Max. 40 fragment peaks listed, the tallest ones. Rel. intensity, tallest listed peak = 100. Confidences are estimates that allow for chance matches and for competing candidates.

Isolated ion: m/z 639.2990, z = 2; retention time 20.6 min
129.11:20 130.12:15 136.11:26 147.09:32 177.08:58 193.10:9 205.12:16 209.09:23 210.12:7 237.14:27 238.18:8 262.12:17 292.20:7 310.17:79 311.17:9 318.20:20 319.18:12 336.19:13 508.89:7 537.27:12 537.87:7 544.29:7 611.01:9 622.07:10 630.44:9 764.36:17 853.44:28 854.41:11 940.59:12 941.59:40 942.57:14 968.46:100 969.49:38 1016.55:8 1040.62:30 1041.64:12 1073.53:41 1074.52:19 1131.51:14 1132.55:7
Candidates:
  GFGYGGRASDYK (very high, 99%)
Chemical formula: C57H80N16O18 | Calculated mass: 1276.5836 Da | Matched intensity: 64% | Bond coverage: 5 of 11 | Order not shown by the fragments: Y4-D10
What each peak is:
968.46,b10
310.17,y2
177.08,a2
1073.53,y10
969.49,b10 iso1
147.09,y1
853.44,y8 or b9
136.11,imm. Y
129.11,y1-18
1074.52,y10 iso1
262.12,b3
205.12,b2
1131.51,b11
537.27,y10(2+)
630.44,precursor-18(2+)
611.01,y11(2+)
1016.55,y9
1132.55,b11 iso1
508.89,y9(2+)
292.20,y2-18

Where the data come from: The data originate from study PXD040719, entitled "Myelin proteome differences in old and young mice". The sample originates from Mus musculus. Sample details: strain: C57BL/6J; material: sciatic nerve myelin fraction (pooled nerves); extract: myelin isolated by sucrose gradient ultracentrifugation. Protease: trypsin. Tandem mass spectra were obtained on Orbitrap Fusion Lumos by means of HCD fragmentation. MS2 resolution: low (0.5 m/z tolerance).